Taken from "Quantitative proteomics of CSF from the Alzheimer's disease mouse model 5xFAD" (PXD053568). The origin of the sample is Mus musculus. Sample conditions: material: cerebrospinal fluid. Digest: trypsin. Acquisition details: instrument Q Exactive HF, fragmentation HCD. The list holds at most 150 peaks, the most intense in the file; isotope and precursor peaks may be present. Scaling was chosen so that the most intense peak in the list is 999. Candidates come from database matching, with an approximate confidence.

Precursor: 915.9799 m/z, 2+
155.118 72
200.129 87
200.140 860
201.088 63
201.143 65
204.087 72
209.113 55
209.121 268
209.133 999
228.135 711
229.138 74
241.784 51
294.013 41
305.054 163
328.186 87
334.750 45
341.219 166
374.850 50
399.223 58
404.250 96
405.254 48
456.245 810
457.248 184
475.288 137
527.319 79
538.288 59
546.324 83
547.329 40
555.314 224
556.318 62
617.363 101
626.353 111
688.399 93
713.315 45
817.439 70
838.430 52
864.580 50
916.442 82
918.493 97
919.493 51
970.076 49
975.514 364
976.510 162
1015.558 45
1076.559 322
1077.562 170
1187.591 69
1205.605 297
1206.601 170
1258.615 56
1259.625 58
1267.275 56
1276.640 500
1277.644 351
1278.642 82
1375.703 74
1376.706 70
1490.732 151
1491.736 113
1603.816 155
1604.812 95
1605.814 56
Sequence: (+57.02)-AVLDVAETGTEAAAATGVK
Reliability: more likely than not
Other candidates: none
What each peak is:
  404.250 y4
  475.288 y5
  546.324 y6
  617.363 y7
  688.399 y8
  817.439 y9
  918.493 y10
  975.514 y11
  1076.559 y12
  1205.605 y13
  1276.640 y14
  1375.703 y15
  1490.732 y16
  1603.816 y17
  228.135 b2
  341.219 b3
  456.245 b4
  555.314 b5
  626.353 b6
  1187.591 y13-H2O
  1259.625 y14-NH3
  838.430 b8-H2O
  200.140 a2
  527.319 a5
  201.088 int. AE
  328.186 int. VLD
  399.223 int. LDVA
  201.143 a2 13C
  229.138 b2 13C
  405.254 y4 13C
  457.248 b4 13C
  547.329 y6 13C
  556.318 b5 13C
  919.493 y10 13C
  976.510 y11 13C
  1077.562 y12 13C
  1206.601 y13 13C
  1277.644 y14 13C
  1278.642 y14 13C2
  1376.706 y15 13C
  1491.736 y16 13C
  1604.812 y17 13C
  1605.814 y17 13C2